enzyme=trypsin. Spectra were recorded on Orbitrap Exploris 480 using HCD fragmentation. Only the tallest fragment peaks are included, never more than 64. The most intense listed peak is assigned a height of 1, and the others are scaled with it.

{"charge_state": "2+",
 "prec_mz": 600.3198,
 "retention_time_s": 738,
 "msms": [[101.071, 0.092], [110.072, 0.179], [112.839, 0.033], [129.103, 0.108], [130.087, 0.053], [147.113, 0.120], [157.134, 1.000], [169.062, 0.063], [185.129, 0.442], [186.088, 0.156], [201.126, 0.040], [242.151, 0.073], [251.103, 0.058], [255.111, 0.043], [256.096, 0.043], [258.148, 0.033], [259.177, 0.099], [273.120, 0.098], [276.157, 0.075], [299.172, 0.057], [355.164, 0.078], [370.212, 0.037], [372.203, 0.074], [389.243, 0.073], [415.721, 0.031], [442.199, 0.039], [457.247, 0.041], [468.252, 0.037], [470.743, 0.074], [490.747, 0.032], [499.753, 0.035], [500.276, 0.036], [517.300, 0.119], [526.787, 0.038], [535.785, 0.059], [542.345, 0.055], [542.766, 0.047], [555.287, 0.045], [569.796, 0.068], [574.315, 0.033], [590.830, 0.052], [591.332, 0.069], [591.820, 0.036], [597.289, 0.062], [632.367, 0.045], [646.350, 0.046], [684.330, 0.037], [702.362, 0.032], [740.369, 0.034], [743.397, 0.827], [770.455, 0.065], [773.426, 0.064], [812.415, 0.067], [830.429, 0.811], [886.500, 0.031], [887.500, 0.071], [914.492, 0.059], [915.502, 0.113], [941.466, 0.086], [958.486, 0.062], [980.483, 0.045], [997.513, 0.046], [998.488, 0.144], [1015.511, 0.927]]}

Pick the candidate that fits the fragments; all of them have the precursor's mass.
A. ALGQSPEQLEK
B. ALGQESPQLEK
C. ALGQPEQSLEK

Candidate A: ALGQSPEQLEK. Matches among the b and y ions: 15 for A, 11 for B and 10 for C.

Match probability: 99%
Ions assigned: 101.071 (imm Q), 129.103 (y1-18), 130.087 (y1-17), 147.113 (y1), 157.134 (a2), 185.129 (b2), 186.088 (GQ internal), 242.151 (b3), 255.111 (GQS-18 internal), 258.148 (y2-18), 273.120 (GQS internal), 276.157 (y2), 299.172 (LGQ internal), 355.164 (PEQ internal), 370.212 (b4), 372.203 (y6^2+), 389.243 (y3), 415.721 (y7^2+), 442.199 (QSPE internal), 457.247 (b5), 470.743 (y8-18^2+), 500.276 (y4-17), 517.300 (y4), 597.289 (PEQLE internal), 646.350 (y5), 743.397 (y6), 812.415 (y7-18), 830.429 (y7), 941.466 (y8-17), 958.486 (y8), 998.488 (y9-17), 1015.511 (y9)